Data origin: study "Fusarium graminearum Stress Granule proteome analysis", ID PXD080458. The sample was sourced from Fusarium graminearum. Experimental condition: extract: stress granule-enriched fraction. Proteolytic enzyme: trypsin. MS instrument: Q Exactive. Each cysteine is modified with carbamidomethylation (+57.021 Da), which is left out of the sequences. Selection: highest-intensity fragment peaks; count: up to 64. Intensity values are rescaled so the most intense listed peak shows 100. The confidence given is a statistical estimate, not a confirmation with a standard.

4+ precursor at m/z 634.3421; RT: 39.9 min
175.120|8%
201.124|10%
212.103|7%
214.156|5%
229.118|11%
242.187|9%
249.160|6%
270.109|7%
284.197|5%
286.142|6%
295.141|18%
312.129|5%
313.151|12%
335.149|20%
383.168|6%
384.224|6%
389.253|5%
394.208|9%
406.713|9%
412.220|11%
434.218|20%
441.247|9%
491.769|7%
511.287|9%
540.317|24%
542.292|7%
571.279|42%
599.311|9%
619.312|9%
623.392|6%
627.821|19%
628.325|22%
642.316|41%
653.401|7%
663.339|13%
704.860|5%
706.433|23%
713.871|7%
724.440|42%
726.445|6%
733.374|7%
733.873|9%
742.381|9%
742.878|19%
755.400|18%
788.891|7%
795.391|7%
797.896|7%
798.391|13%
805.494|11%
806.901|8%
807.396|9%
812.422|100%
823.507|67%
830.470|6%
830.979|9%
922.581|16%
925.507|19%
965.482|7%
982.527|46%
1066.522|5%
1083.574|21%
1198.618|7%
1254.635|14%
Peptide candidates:
1) GLLKPGGTVVEGTAGNTGIGLAHVCR, probability 99%
Calculated mass: 2533.3435 Da
Precursor error: -1.7 ppm
Matched intensity: 82%
Source protein: Cysteine synthase 1 (FUG_LOCUS122076, A0A4U9F8A5)
Position in protein: 89-114
Organism: Gibberella zeae
Measured neutral mass: 2533.339 Da
Order not shown by the fragments: G1-L3, K4-G7
Peaks accounted for: y1 175.12, y2 335.15, y3 434.22, y4 571.28, y4^2 286.14, y5 642.32, y6 755.40, y7 812.42, y7^2 406.71, y8 925.51, y9 982.53, y9^2 491.77, y10 1083.57, y10^2 542.29, y11^2 599.31, y12 1254.64, y12^2 627.82, y13^2 663.34, y14^2 713.87, y15^2 742.38, y16^2 806.90, b3 284.20, b7 623.39, b8 724.44, b9 823.51, b10 922.58, y5-NH3^2 313.15, y7-NH3 795.39, y12-NH3^2 619.31, y14-H2O^2 704.86, y15-H2O^2 733.37, y15-NH3^2 733.87, y16-H2O^2 797.90, y16-NH3^2 798.39, b8-H2O 706.43, b9-H2O 805.49, internal-TV 201.12, internal-PGG 212.10, internal-VE 229.12, internal-LK 242.19, internal-PGGTV 412.22, internal-PGGTVV 511.29, y12^2 isotope 628.33, y16^2 isotope 807.40